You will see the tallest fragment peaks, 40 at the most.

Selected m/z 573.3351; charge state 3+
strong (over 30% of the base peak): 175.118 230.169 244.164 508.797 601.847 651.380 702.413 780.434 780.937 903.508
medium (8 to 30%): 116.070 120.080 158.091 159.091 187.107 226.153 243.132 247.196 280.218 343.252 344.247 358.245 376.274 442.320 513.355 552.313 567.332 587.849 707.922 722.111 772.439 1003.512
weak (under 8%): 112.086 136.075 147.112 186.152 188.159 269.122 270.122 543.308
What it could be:
* [TMT6plex]-K[TMT6plex]QWDSVVLER (99%)
Backbone bonds with an ion: 7 of 9
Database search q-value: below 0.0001
Observed mass: 1716.983 Da
Explained peaks:
  175.118 y1
  702.413 y6
  1003.512 y8
  358.245 b2^2+
  508.797 b4^2+
  552.313 b5^2+
  601.847 b6^2+
  651.380 b7^2+
  707.922 b8^2+
  772.439 b9^2+
  158.091 y1-17
  543.308 b5-18^2+
  567.332 precursor-18^3+
  187.107 internal-SV
  243.132 internal-LE
  112.086 R-17 immonium
  159.091 W immonium
  230.169 cleaved tag

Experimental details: Species listed for the study: Mus musculus and Rattus norvegicus. Enzyme used for proteolysis: trypsin. Instrument: Q Exactive HF.